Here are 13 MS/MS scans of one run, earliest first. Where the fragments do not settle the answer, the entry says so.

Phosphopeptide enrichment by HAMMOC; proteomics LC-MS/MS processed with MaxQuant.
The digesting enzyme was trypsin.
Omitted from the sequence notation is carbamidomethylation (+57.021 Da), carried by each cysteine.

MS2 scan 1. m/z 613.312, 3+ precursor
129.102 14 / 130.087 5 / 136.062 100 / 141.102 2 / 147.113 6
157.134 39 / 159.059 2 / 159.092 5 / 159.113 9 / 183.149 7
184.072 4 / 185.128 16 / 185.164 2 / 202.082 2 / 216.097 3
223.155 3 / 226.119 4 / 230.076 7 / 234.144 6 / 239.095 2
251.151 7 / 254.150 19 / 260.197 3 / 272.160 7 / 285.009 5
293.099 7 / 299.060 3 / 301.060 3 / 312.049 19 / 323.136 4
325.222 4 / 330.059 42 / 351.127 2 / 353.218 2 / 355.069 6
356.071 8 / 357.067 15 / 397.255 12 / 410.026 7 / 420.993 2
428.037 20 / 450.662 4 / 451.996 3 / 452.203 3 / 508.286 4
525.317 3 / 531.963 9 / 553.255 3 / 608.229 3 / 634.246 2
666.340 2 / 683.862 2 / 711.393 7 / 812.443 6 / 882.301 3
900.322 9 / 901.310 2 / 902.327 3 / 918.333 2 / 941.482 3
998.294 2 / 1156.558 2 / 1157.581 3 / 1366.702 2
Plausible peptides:
- NDNKPLSQETWQHLK: good, 90%
Theoretical neutral mass: 1836.9119 Da | Observed mass: 1836.914 Da
Annotated peaks: y(1) = 147.113; y(2) = 260.197; y(3) = 397.255; y(4) = 525.317; y(5) = 711.393; y(6) = 812.443; y(7) = 941.482; y(9) = 1156.558; y(11) = 1366.702; y(11)(2+) = 683.862; b(2) = 230.076; y(1)-18 = 129.102; y(1)-17 = 130.087; y(4)-17 = 508.286; a(2) = 202.082; immonium W = 159.092

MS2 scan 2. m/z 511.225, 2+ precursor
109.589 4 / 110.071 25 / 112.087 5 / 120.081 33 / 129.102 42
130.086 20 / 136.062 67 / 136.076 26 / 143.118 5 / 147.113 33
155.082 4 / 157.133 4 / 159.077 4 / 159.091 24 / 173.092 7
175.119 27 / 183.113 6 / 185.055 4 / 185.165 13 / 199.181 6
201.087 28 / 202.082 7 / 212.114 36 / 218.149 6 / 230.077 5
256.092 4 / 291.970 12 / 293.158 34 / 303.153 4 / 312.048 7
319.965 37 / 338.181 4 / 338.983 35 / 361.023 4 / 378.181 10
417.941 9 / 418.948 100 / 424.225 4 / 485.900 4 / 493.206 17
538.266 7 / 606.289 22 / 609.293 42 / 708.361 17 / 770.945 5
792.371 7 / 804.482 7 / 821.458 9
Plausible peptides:
- NDWLDCAK: firm, 99%
Theoretical neutral mass: 1020.4335 Da | Observed mass: 1020.435 Da
Annotated peaks: y(1) = 147.113; y(2) = 218.149; y(3) = 378.181; y(4) = 493.206; y(5) = 606.289; y(6) = 792.371; b(2) = 230.077; y(1)-18 = 129.102; y(1)-17 = 130.086; a(2) = 202.082; immonium W = 159.091

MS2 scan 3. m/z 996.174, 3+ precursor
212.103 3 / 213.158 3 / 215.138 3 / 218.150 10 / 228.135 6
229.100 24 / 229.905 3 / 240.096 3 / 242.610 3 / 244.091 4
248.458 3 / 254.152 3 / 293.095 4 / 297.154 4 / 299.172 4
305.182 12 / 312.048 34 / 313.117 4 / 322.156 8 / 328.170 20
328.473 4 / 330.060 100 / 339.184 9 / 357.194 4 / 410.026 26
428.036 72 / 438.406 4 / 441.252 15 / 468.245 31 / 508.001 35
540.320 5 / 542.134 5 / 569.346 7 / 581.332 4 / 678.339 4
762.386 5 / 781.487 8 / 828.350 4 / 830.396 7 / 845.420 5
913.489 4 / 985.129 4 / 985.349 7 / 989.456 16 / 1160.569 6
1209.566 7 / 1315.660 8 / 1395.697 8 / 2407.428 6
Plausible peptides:
- KPMVLVILDGYGYREDQQDNAIYSAK: good, 90%
Theoretical neutral mass: 2985.4906 Da | Observed mass: 2985.500 Da
Annotated peaks: y(2) = 218.150; y(3) = 305.182; y(4) = 468.245; y(5) = 581.332; y(17)(2+) = 989.456; y(21)(2+) = 1209.566; y(23)(2+) = 1315.660; b(3) = 357.194; b(5) = 569.346; b(7) = 781.487; b(3)-18 = 339.184

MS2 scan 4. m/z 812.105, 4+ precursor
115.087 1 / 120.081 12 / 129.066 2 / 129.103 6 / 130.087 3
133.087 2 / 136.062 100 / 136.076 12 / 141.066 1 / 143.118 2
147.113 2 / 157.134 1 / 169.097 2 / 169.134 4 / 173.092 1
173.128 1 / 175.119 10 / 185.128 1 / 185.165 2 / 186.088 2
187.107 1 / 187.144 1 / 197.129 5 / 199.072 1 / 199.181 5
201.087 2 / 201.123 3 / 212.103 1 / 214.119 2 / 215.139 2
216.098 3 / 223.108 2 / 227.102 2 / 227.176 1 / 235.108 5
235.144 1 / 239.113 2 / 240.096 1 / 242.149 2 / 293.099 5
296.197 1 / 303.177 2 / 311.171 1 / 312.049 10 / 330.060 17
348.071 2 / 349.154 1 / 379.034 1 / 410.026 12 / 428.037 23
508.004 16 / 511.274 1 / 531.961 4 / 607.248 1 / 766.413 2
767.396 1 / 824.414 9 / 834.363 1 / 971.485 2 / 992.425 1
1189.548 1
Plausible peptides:
- QTHEQSYSQQDFDDIFSSMFGQQAHQR: good, 90%
Theoretical neutral mass: 3244.3905 Da | Observed mass: 3244.391 Da
Annotated peaks: y(1) = 175.119; y(2) = 303.177; y(4) = 511.274; y(6) = 767.396; y(7) = 824.414; y(8) = 971.485; y(10) = 1189.548; b(2)-18 = 212.103; b(4)-17(2+) = 240.096; b(5)-17 = 607.248; immonium F = 120.081; immonium Y = 136.076

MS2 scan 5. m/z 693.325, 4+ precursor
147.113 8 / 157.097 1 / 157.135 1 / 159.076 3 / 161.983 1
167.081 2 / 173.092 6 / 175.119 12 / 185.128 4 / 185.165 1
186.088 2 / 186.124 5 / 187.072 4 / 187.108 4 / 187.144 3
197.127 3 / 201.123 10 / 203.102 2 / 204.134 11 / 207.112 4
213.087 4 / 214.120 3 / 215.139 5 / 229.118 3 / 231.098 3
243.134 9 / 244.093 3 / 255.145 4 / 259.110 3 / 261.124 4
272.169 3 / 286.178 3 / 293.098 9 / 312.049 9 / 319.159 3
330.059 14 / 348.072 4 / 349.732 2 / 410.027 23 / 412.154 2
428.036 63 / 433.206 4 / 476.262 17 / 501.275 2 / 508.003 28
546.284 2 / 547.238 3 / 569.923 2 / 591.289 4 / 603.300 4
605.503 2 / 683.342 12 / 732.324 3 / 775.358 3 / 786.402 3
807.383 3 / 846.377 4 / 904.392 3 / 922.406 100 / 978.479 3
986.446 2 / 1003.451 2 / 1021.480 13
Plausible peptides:
- DAFRPYGDVIETEGQDFFHINDGK: good, 90%
Theoretical neutral mass: 2769.2671 Da | Observed mass: 2769.271 Da
Annotated peaks: y(1) = 147.113; y(2) = 204.134; y(3) = 319.159; y(4) = 433.206; y(5) = 546.284; y(6) = 683.342; b(2) = 187.072; b(7) = 807.383; b(8) = 922.406; b(9) = 1021.480; y(2)-18 = 186.124; y(2)-17 = 187.108; b(8)-18 = 904.392; b(9)-18 = 1003.451; a(2) = 159.076

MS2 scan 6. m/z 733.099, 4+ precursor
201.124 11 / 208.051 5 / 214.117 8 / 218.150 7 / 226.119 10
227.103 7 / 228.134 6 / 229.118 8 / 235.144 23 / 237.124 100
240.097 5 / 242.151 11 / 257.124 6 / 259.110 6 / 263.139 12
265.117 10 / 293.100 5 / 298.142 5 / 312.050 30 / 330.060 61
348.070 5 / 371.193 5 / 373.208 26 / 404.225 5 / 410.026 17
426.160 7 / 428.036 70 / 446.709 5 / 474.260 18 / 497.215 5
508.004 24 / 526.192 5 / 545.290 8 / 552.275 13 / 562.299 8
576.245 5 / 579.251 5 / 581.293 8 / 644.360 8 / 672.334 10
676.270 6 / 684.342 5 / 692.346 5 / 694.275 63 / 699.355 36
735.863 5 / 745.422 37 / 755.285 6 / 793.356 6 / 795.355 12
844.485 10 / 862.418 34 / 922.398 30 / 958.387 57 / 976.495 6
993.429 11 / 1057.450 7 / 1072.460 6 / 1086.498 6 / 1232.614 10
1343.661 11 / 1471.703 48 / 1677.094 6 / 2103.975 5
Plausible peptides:
- TYPAHSDADVEAALQQADALYHSAWAK: good, 90%
Theoretical neutral mass: 2928.3678 Da | Observed mass: 2928.367 Da
Annotated peaks: y(2) = 218.150; y(3) = 404.225; y(5) = 562.299; y(6) = 699.355; y(7) = 862.418; y(10)(2+) = 581.293; y(11) = 1232.614; b(2) = 265.117; b(9) = 958.387; b(10) = 1057.450; y(2)-17 = 201.124; y(12)-17(2+) = 672.334; y(13)-17 = 1471.703; y(13)-18(2+) = 735.863; a(2) = 237.124; VEAA internal = 371.193; PAHSDA internal = 579.251

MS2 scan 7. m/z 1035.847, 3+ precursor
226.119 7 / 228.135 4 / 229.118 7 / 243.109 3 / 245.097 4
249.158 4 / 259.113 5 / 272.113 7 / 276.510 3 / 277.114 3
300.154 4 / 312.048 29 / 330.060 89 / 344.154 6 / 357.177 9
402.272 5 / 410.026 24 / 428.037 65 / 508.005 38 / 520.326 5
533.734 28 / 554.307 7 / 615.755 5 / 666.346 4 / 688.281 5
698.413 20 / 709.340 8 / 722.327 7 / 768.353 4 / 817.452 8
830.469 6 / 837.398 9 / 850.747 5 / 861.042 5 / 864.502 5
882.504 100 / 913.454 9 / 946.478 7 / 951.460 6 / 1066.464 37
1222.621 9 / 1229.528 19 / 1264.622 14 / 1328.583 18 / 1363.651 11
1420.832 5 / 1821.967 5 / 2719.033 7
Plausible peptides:
- M[+15.9949]RYELQNDYVVLTGNAYLEQLDSNIK: good, 90%
Theoretical neutral mass: 3104.5125 Da | Observed mass: 3104.519 Da
Annotated peaks: y(7) = 817.452; y(8) = 946.478; y(10) = 1222.621; b(5) = 709.340; b(6) = 837.398; b(8) = 1066.464; b(8)(2+) = 533.734; b(9) = 1229.528; b(10) = 1328.583; GNA internal = 243.109; TGNA internal = 344.154; QLD internal = 357.177

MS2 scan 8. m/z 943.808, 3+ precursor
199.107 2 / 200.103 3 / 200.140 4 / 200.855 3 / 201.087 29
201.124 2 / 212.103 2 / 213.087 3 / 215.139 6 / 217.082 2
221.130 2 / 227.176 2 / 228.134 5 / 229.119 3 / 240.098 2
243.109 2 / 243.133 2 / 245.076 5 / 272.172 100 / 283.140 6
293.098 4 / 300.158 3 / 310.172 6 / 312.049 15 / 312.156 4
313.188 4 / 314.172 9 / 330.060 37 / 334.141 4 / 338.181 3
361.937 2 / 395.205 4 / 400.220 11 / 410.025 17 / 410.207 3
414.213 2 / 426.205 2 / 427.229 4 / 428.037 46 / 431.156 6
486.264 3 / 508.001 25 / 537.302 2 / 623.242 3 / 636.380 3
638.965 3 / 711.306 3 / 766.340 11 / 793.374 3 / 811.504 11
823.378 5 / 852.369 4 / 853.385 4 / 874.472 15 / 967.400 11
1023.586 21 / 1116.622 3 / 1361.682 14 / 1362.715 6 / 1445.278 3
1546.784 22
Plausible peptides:
- AEIAQNLWDEIGQGSTEITHVNLYK: good, 90%
Theoretical neutral mass: 2828.3981 Da | Observed mass: 2828.402 Da
Annotated peaks: y(2) = 310.172; y(4) = 537.302; y(5) = 636.380; y(7) = 874.472; y(9) = 1116.622; y(12) = 1361.682; y(14) = 1546.784; b(2) = 201.087; b(3) = 314.172

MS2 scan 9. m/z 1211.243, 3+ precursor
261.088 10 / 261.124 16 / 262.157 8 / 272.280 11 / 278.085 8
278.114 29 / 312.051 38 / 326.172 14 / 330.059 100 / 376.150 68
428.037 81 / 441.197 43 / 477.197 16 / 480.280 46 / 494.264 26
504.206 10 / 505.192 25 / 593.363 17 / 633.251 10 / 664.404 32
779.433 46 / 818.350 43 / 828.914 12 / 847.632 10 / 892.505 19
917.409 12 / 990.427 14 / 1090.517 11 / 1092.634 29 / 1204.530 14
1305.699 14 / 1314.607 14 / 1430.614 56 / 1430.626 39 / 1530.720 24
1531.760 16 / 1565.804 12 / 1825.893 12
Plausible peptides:
- YNPEVDTAPHSAFYDVPYDEQTSLLDALGYIK: good, 90%
Theoretical neutral mass: 3630.7042 Da | Observed mass: 3630.707 Da
Annotated peaks: y(4) = 480.280; y(5) = 593.363; y(6) = 664.404; y(7) = 779.433; y(8) = 892.505; y(10) = 1092.634; y(14) = 1565.804; y(16) = 1825.893; b(2) = 278.114; b(4) = 504.206; y(23)-17(2+) = 1314.607; b(2)-17 = 261.088; PEV internal = 326.172; PYD internal = 376.150; PEVD internal = 441.197; PYDE internal = 505.192; PYDEQ internal = 633.251

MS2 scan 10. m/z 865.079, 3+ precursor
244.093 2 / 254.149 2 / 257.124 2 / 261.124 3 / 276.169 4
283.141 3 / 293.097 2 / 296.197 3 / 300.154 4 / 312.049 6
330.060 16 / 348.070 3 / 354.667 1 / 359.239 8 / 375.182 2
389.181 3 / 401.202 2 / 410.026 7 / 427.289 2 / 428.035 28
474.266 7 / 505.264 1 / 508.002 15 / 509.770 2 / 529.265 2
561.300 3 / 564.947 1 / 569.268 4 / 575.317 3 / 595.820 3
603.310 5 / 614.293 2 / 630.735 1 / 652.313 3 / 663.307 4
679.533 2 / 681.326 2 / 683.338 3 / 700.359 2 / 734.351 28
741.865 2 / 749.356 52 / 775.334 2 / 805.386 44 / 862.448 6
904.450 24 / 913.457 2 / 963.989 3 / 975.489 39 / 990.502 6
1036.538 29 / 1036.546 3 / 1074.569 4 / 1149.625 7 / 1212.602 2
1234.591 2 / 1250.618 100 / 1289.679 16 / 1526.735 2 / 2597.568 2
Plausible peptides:
- ASGGNSILSELSNECVAVAMEDALR: good, 90%
Theoretical neutral mass: 2592.2160 Da | Observed mass: 2592.215 Da
Annotated peaks: y(3) = 359.239; y(4) = 474.266; y(5) = 603.310; y(6) = 734.351; y(7) = 805.386; y(8) = 904.450; y(9) = 975.489; y(10) = 1074.569; y(11) = 1234.591; b(8) = 700.359; y(10)-17(2+) = 529.265; b(7)-18 = 569.268; b(8)-17 = 683.338; DAL internal = 300.154
Apparently also in the isolation window: VTLLVGHDSNIASLLTALDFKPYQLPGQYER, 4+, precursor 865.46. Ions: b(4) = 427.289; y(6) = 749.356; y(8) = 990.502; b(10) = 1036.538; b(11) = 1149.625; y(10) = 1250.618

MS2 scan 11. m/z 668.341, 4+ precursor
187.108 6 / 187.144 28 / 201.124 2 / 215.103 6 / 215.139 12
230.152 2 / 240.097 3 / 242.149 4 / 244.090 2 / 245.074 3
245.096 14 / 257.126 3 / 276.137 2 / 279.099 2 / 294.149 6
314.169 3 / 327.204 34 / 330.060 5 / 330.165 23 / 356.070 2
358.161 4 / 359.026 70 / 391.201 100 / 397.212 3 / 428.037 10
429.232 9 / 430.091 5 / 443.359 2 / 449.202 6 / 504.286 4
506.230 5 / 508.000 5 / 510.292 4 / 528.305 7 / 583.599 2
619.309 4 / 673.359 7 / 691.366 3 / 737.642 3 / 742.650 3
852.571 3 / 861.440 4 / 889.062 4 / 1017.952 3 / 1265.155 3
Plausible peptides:
- TLDVVYIGDYAVIQQMDELIPM[+15.9949]K: good, 90%
Theoretical neutral mass: 2669.3332 Da | Observed mass: 2669.335 Da
Annotated peaks: y(2) = 294.149; y(3) = 391.201; y(4) = 504.286; y(7) = 861.440; b(2) = 215.139; b(3) = 330.165; b(4) = 429.232; b(5) = 528.305; b(6) = 691.366; y(2)-64 = 230.152; y(2)-18 = 276.137; y(3)-64 = 327.204; b(5)-18 = 510.292; b(6)-18 = 673.359; a(2) = 187.144; DV-28 internal = 187.108; DV internal = 215.103; IQ internal = 242.149; DE internal = 245.074; PM[+15.9949] internal = 245.096; QQ internal = 257.126; DY internal = 279.099; DVV internal = 314.169; DEL internal = 358.161; YIGD internal = 449.202

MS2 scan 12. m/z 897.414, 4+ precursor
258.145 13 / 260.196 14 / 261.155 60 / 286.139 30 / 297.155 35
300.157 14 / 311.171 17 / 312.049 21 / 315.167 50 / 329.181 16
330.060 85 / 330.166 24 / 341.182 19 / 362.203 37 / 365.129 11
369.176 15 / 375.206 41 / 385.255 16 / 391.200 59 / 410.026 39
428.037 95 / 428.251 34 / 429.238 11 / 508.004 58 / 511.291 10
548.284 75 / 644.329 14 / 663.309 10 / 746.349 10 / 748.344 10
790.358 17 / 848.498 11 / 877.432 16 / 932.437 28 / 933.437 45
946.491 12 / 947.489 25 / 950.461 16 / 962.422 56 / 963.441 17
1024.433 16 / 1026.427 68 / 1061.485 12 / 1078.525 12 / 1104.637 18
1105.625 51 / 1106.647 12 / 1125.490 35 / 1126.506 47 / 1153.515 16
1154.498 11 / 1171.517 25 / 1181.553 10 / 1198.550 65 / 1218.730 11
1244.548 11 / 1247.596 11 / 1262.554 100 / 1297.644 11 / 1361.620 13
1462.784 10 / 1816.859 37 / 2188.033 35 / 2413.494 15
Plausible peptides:
- VTNLTDYGCFVEIEEGVEGLVHVSEM[+15.9949]DWTNK: firm, 99%
Theoretical neutral mass: 3585.6280 Da | Observed mass: 3585.627 Da
Annotated peaks: y(2) = 261.155; y(3) = 362.203; y(4) = 548.284; y(5) = 663.309; y(8) = 1026.427; y(9) = 1125.490; y(10) = 1262.554; y(11) = 1361.620; y(16) = 1816.859; y(19) = 2188.033; b(3) = 315.167; b(4) = 428.251; b(6) = 644.329; b(9) = 1024.433; b(10) = 1171.517; y(6)-64 = 746.349; y(8)-64 = 962.422; y(10)-64 = 1198.550; y(10)-18 = 1244.548; b(3)-18 = 297.155; b(5)-18 = 511.291; b(7)-17 = 790.358; b(10)-18 = 1153.515; b(10)-17 = 1154.498; EGV internal = 286.139; EGL internal = 300.157; TNL-18 internal = 311.171; TNL internal = 329.181; LTD internal = 330.166; GCF internal = 365.129

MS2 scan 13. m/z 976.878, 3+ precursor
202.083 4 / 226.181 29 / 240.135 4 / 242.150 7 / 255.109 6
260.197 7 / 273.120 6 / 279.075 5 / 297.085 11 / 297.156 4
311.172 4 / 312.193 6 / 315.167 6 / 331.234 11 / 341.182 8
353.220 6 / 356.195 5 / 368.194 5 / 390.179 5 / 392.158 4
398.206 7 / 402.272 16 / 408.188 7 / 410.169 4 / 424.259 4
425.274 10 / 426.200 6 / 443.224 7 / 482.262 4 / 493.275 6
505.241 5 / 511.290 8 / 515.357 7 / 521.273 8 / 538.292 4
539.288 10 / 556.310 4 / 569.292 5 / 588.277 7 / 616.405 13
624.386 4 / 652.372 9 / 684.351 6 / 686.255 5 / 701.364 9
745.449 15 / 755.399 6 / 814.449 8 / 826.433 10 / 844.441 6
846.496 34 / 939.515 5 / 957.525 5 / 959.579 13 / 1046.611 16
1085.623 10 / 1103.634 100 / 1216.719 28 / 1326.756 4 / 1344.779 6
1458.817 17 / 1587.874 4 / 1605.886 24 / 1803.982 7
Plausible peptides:
- HAFESDKPKLRYPVTLVTWVVMALK: tentative, 60%
Observed mass: 2927.612 Da
Annotated peaks: y(2) = 260.197; y(3) = 331.234; y(7) = 846.496; y(9) = 1046.611; b(7)(2+) = 408.188; b(14)-17(2+) = 826.433